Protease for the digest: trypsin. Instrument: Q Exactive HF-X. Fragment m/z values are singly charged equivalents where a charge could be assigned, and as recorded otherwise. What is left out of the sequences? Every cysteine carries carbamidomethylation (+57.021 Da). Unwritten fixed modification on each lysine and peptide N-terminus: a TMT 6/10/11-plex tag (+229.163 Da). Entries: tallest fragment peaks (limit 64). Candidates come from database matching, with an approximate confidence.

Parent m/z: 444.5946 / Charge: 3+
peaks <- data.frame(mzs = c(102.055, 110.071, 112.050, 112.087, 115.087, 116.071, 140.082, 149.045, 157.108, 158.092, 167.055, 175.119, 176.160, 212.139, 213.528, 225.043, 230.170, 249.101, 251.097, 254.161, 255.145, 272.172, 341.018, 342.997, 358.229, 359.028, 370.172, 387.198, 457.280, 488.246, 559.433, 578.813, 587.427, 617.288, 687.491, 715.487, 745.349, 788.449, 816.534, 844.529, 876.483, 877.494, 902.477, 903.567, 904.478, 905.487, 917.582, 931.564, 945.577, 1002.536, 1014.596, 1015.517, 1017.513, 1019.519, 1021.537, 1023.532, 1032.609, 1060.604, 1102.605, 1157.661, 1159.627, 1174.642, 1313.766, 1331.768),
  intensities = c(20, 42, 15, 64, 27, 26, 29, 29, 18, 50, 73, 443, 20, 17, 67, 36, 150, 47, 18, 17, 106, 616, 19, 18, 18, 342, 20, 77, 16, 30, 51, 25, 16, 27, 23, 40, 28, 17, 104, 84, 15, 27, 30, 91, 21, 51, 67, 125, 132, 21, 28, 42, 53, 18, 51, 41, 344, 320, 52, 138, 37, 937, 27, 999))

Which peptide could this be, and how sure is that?
#1 KQESEPR: near certain, 99%

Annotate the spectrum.
102.055	E immonium
112.087	R-NH3 immonium
157.108	y1-H2O
158.092	y1-NH3
175.119	y1
230.170	tag ion
254.161	y2-H2O
255.145	y2-NH3
272.172	y2
457.280	b4-H2O^2
488.246	y4
559.433	a1
587.427	b1
617.288	y5
687.491	a2
715.487	b2
745.349	y6
816.534	a3
844.529	b3
903.567	a4
931.564	b4
1032.609	a5
1060.604	b5
1157.661	b6
1331.768	p